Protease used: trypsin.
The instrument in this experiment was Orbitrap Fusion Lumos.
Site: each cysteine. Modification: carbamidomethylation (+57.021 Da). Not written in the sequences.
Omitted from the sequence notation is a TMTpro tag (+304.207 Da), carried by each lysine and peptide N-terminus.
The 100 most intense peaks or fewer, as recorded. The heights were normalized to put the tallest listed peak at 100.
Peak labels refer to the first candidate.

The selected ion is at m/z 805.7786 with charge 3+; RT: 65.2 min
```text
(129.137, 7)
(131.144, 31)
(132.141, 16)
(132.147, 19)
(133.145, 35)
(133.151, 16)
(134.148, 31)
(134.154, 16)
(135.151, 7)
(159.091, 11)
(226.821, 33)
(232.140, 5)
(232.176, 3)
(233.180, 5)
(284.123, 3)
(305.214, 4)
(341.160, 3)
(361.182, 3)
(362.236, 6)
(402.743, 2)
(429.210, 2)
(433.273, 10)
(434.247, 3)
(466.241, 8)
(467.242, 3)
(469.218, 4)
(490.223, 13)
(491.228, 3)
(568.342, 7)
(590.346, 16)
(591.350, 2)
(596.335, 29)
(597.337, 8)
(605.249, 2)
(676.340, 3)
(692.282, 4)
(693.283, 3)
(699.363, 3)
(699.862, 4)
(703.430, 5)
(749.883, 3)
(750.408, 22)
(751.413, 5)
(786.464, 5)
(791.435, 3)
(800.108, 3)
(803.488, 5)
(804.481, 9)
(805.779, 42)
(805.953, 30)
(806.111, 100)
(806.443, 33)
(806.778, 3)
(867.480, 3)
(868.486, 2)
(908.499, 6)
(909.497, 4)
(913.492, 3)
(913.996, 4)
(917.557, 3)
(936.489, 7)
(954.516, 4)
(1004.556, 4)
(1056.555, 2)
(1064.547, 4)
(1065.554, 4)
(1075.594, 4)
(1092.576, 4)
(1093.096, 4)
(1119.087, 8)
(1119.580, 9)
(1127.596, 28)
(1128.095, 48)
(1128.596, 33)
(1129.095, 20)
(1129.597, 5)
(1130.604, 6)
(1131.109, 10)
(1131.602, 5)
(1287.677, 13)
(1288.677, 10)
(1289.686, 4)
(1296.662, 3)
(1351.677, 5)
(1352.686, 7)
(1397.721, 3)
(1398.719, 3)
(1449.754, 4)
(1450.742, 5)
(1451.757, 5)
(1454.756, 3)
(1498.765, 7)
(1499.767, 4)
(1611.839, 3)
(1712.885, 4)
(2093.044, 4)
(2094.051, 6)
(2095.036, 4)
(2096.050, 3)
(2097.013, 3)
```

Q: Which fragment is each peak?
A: 129.137 reporter ion, 131.144 reporter ion, 132.141 reporter ion, 132.147 reporter ion, 133.145 reporter ion, 133.151 reporter ion, 134.148 reporter ion, 134.154 reporter ion, 135.151 reporter ion, 232.140 y2, 305.214 cleaved tag, 361.182 y3, 362.236 b1, 490.223 y4, 491.228 y4 M+1, 590.346 b3, 591.350 b3 M+1, 605.249 y5, 692.282 y6, 693.283 y6 M+1, 699.363 y10^2+, 699.862 y10^2+ M+1, 703.430 b4, 749.883 y11^2+, 786.464 b5-H2O, 800.108 precursor-NH3^3+, 805.779 precursor^3+, 806.111 precursor^3+ M+1, 806.443 precursor^3+ M+2, 806.778 precursor^3+ M+3, 913.492 y14^2+, 913.996 y14^2+ M+1, 917.557 b6, 1296.662 y9, 1397.721 y10, 1398.719 y10 M+1, 1498.765 y11, 1499.767 y11 M+1, 1611.839 y12, 1712.885 y13

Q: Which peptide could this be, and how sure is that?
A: GLDITITTTAKSDEEGR
Confidence in the match: 99%

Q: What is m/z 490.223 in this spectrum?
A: Peak m/z 490.223 -> y4: the last 4 residues (EEGR), charge 1+.

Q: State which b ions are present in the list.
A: b1, b3, b4 and b6.